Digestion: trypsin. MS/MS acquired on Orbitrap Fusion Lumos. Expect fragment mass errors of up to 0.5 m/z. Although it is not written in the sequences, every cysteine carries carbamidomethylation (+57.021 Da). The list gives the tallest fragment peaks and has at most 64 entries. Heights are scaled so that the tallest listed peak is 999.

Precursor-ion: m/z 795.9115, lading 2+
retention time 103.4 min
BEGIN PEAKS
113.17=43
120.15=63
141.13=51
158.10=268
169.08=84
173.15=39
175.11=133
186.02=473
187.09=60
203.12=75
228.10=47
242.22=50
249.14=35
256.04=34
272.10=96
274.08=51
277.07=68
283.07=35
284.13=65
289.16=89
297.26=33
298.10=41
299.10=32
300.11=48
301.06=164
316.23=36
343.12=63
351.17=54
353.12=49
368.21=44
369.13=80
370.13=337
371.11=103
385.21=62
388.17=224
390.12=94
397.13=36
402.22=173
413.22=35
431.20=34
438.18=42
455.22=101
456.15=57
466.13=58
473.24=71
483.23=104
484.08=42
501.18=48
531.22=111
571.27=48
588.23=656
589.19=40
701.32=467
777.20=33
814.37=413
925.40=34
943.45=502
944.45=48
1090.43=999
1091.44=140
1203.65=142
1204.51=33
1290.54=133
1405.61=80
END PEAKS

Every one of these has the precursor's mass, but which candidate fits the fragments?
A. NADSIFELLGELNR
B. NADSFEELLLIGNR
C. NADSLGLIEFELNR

A.

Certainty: 0.99
Interpreted peaks:
120.15: F immonium
158.10: a2 or y1-NH3
169.08: b2-NH3
175.11: y1
186.02: b2
272.10: y2-NH3
283.07: b3-H2O
284.13: b3-NH3
289.16: y2
301.06: b3
370.13: b4-H2O
385.21: y3-NH3
388.17: b4
402.22: y3
473.24: a5
483.23: b5-H2O
501.18: b5
531.22: y4
571.27: y5-NH3
588.23: y5
589.19: y5 13C
701.32: y6
777.20: b7
814.37: y7
925.40: y8-H2O
943.45: y8
944.45: y8 13C
1090.43: y9
1091.44: y9 13C
1203.65: y10
1204.51: y10 13C
1290.54: y11
1405.61: y12